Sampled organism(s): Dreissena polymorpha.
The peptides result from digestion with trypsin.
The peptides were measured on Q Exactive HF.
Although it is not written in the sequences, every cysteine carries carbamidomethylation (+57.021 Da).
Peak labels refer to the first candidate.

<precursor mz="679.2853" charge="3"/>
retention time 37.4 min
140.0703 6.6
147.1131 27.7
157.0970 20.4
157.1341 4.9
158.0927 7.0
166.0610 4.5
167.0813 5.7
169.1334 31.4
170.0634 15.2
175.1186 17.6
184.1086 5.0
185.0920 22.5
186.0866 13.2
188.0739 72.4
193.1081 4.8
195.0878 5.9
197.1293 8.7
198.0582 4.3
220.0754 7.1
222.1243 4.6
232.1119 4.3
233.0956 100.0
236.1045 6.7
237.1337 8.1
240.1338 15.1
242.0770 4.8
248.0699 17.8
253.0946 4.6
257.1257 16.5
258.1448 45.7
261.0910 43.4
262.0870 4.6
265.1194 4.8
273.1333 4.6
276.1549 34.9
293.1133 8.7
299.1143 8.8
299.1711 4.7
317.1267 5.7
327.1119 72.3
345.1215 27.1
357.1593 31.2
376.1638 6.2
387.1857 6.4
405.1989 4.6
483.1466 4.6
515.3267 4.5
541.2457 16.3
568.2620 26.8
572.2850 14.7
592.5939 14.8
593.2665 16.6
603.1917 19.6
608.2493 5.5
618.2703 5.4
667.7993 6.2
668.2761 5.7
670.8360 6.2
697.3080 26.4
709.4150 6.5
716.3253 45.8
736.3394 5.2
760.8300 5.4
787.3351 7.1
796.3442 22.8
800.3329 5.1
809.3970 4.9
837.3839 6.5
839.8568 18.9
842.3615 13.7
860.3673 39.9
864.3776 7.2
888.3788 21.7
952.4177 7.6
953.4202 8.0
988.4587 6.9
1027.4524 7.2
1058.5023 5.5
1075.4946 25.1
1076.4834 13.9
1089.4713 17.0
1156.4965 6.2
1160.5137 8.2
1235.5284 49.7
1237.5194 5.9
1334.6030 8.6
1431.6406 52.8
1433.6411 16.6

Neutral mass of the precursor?
Result 2034.834 Da; calc: (m/z − 1.00728) × 3.

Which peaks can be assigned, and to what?
a2 (233.0956), int(PSC-H2O) (327.1119), y11 (1431.6406), y9 (1235.5284), y11 2+ (716.3253), y2-H2O (258.1448), b2 (261.0910), y6 (860.3673), y2 (276.1549), int(PV-CO) (169.1334), int(CPV) (357.1593), y1 (147.1131), int(PSC) (345.1215), y4 (568.2620), y5 (697.3080), y8 (1075.4946), y12 2+ (796.3442), int(PS) (185.0920), y14 2+ (888.3788), int(PS-CO) (157.0970), y13 2+ (839.8568), int(SC) (248.0699), int(PSCPV) (541.2457), y14 3+ (592.5939), int(PVCSK) (572.2850), y6-H2O (842.3615), int(PV) (197.1293), int(YE) (293.1133), y10 (1334.6030), int(SC-CO) (220.0754), y12-H2O 2+ (787.3351), y7 (988.4587), y3-H2O (387.1857), y10 2+ (667.7993), int(CSK) (376.1638), int(PS-H2O) (167.0813), y9 2+ (618.2703), int(YE-CO) (265.1194), y3 (405.1989)

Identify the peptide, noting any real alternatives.
MEPSCPVCSKYEYEEK
Chance of being right: 0.99